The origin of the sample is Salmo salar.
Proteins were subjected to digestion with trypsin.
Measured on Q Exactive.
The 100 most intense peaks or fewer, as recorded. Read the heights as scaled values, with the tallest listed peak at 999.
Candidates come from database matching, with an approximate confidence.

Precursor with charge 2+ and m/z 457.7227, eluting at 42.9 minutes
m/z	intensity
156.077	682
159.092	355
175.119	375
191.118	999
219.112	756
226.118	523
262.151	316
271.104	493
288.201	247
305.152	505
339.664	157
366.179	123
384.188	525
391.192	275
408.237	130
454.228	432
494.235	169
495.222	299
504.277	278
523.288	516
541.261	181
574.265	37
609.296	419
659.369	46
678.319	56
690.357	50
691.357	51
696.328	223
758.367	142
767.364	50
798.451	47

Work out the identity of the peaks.
y1+ (156.077), y2+ (271.104), y3+ (384.188), y5+ (609.296), y5++ (305.152), y6+ (696.328), y7+ (767.364), b2+ (219.112), y3-H2O+ (366.179), y4-H2O+ (494.235), y4-NH3+ (495.222), y6-H2O+ (678.319), y6-H2O++ (339.664), a2+ (191.118), internal-PQ (226.118), internal-PQLD (454.228)

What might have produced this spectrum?
FASPQLDH
Probability: 99%

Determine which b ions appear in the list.
b2.

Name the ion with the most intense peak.
m/z 191.118 is labelled a2+, which refers to the first 2 residues (FA), charge 1+, minus CO.